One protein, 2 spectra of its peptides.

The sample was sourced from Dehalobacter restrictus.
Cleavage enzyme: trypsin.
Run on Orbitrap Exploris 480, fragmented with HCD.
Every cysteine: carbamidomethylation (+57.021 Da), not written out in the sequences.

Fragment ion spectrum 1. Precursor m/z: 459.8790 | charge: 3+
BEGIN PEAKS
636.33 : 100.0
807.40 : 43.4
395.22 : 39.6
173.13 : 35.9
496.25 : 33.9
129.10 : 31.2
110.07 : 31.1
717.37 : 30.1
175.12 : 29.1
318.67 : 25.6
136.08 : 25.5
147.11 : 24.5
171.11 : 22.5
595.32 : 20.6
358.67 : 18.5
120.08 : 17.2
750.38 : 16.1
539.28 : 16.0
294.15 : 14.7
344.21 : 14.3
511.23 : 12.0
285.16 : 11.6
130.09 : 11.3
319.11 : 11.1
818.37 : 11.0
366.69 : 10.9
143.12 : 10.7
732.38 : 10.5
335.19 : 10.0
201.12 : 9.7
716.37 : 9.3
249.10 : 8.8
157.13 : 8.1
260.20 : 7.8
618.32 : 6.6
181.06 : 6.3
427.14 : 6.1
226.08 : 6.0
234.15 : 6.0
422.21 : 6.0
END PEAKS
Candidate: ENLCEHVGTYR
Chance of being right: 99%
Ions assigned: [(175.12, "y1 +R"), (496.25, "y4 +GTY"), (595.32, "y5 +V"), (732.38, "y6 +H"), (366.69, "y6 2+"), (511.23, "y8 2+ +CE"), (226.08, "b2-H2O"), (427.14, "internal CEH"), (110.07, "H immonium"), (136.08, "Y immonium")]

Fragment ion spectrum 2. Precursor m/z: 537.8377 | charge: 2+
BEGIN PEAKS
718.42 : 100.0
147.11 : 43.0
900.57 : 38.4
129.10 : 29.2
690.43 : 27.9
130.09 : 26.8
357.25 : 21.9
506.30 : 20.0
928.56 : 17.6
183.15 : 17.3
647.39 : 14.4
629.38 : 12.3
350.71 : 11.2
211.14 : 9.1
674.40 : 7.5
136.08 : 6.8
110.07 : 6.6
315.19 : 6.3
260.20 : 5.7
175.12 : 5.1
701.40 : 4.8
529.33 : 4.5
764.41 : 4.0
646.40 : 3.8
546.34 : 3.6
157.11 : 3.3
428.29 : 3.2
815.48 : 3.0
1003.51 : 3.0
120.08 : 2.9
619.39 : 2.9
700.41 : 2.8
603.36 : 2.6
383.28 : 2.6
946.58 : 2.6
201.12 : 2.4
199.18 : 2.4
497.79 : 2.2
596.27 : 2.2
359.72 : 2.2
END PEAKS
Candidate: RIIYTAPIK
Chance of being right: 99%
Ions assigned: [(147.11, "y1 +K"), (260.20, "y2 +I"), (357.25, "y3 +P"), (428.29, "y4 +A"), (383.28, "b3 +RII"), (546.34, "b4 +Y"), (647.39, "b5 +T"), (718.42, "b6 +A"), (359.72, "b6 2+"), (815.48, "b7 +P"), (928.56, "b8 +I"), (129.10, "y1-H2O"), (130.09, "y1-NH3"), (629.38, "b5-H2O"), (315.19, "b5-H2O 2+"), (700.41, "b6-H2O"), (701.40, "b6-NH3"), (350.71, "b6-H2O 2+"), (619.39, "a5"), (690.43, "a6"), (900.57, "a8"), (183.15, "internal PI-CO"), (211.14, "internal PI"), (136.08, "Y immonium")]

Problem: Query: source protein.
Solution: DEAD/DEAH box helicase (GQ588_06430, A0A857DI50).

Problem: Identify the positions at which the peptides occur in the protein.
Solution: RIIYTAPIK (54-62), ENLCEHVGTYR (472-482).

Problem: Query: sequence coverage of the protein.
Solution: The covered part amounts to 20 of 751 residues (3%).